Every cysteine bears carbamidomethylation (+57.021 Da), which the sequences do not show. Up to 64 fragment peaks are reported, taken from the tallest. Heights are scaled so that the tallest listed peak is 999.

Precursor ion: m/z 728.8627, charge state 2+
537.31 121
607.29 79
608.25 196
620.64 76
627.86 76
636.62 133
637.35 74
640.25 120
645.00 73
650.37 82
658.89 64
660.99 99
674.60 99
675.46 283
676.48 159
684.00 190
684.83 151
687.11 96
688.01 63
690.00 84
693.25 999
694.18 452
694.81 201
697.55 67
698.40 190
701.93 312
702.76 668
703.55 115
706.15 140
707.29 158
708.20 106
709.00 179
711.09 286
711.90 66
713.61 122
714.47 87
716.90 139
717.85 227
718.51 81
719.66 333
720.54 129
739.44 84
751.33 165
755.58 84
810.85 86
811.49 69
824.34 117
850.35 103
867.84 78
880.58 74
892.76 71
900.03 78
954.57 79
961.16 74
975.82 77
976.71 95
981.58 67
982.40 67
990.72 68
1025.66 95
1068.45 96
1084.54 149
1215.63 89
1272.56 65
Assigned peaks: 693.25 = y13++ | 719.66 = p-H2O++ | 608.25 = y11++ | 751.33 = y7 | 706.15 = b7 | 537.31 = y5 | 850.35 = y8 | 1068.45 = y10 | 1215.63 = y11 | 607.29 = b6 | 981.58 = y9 | 1272.56 = y12
Candidate sequences:
1. AIGM(+15.99)SMVDVGGIYK (low)
2. AIGMSM(+15.99)VDVGGIYK (low)
Too few site-determining ions to place the modification firmly.
Measured neutral mass: 1455.711 Da

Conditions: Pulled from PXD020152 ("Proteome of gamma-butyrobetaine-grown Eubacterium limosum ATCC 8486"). Sampled organism(s): Eubacterium limosum. The sample: strain: ATCC 8486; genome: CP019962.1; material: cells; treatment: gamma-butyrobetaine as growth substrate; dose: 50 mM; medium: defined anaerobic low salt medium. The proteins underwent trypsin digestion. Spectrometer: Orbitrap Fusion. Expect fragment mass errors of up to 0.5 m/z.